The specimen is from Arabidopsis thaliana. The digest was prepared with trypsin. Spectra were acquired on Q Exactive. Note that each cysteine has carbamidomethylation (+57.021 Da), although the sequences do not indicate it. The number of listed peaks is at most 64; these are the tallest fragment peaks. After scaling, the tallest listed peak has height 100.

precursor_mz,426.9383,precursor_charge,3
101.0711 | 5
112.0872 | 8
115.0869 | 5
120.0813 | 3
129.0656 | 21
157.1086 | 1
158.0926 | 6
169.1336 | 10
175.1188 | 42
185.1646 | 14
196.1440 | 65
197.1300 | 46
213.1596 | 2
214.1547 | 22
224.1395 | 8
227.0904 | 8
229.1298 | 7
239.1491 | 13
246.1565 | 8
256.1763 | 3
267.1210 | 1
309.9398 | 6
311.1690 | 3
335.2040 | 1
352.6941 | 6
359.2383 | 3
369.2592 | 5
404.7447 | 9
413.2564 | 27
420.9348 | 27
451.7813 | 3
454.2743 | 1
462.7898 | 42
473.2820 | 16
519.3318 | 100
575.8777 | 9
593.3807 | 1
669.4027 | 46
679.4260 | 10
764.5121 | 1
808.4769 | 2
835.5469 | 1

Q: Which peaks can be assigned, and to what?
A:
m/z 519.3318: y9(2+)
m/z 197.1300: int. PV
m/z 669.4027: y6
m/z 462.7898: y8(2+)
m/z 175.1188: y1
m/z 413.2564: y7(2+)
m/z 420.9348: precursor-H2O(3+)
m/z 214.1547: a2
m/z 473.2820: y4
m/z 185.1646: int. LV-CO
m/z 169.1336: int. PV-CO
m/z 404.7447: y7-NH3(2+)
m/z 575.8777: y10(2+)
m/z 224.1395: b2-H2O
m/z 112.0872: Imm-R-NH3
m/z 246.1565: y2
m/z 229.1298: y2-NH3
m/z 158.0926: y1-NH3
m/z 369.2592: int. LVR
m/z 101.0711: a1
m/z 359.2383: y3
m/z 256.1763: int. VR
m/z 311.1690: int. PVN
m/z 451.7813: b8-H2O(2+)
m/z 213.1596: int. LV
m/z 808.4769: y7-NH3
m/z 335.2040: y6(2+)
m/z 454.2743: y8-NH3(2+)
m/z 157.1086: y1-H2O
m/z 593.3807: b5-NH3

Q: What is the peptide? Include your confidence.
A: QILVRPVNIAR
Confidence in the match: near certain

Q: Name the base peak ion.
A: Assignment for m/z 519.3318: y9(2+), i.e. the last 9 residues (LVRPVNIAR), charge 2+.

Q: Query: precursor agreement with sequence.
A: Taking 426.9383 as the calculated m/z, the error equals -0.1 ppm.

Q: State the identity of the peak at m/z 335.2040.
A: The ion y6(2+) accounts for m/z 335.2040: the last 6 residues (PVNIAR), charge 2+.

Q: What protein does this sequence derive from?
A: Terpenoid synthase 25 (TPS25, Q9LIA1), residues 560 to 570 (shared; other genes: 3).